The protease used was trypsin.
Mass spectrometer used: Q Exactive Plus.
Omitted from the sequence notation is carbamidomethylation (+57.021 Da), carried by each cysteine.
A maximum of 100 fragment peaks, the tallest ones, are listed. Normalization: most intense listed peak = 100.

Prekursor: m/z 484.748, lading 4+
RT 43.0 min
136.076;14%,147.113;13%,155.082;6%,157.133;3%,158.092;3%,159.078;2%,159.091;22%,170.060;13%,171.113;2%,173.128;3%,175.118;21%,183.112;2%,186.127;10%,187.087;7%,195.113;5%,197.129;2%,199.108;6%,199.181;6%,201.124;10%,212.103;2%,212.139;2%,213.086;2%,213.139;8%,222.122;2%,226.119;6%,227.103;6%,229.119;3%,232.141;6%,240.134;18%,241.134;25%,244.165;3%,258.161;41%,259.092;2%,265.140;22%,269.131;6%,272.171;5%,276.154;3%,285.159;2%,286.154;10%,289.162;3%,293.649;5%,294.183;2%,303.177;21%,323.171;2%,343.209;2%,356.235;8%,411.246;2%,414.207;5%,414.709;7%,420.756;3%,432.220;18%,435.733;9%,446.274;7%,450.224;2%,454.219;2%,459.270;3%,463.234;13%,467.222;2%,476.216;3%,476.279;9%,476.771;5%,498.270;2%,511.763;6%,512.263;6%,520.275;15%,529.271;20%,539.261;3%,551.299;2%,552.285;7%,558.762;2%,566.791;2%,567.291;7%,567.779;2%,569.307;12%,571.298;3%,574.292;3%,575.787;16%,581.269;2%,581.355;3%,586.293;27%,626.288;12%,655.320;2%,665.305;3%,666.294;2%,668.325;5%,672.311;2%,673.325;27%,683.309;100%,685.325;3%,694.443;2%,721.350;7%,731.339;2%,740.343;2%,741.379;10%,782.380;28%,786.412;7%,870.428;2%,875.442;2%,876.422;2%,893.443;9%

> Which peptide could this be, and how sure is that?
#1 KEPSKEEPPQLSGPEAGR 0.99

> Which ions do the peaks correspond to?
y(1)-NH3 = 158.092; y(1) = 175.118; y(2) = 232.141; b(2)-H2O = 240.134; y(5)^2 = 265.140; y(3)-NH3 = 286.154; y(6)^2 = 293.649; y(3) = 303.177; int PPQ = 323.171; y(4)-H2O = 414.207; b(7)^2 = 414.709; y(4) = 432.220; b(8)^2 = 463.234; b(9)^2 = 511.763; b(9)^2 iso1 = 512.263; y(5) = 529.271; b(10)^2 = 575.787; y(6) = 586.293; y(7)-H2O = 655.320; int PSKEEP = 668.325; y(7) = 673.325; y(8) = 786.412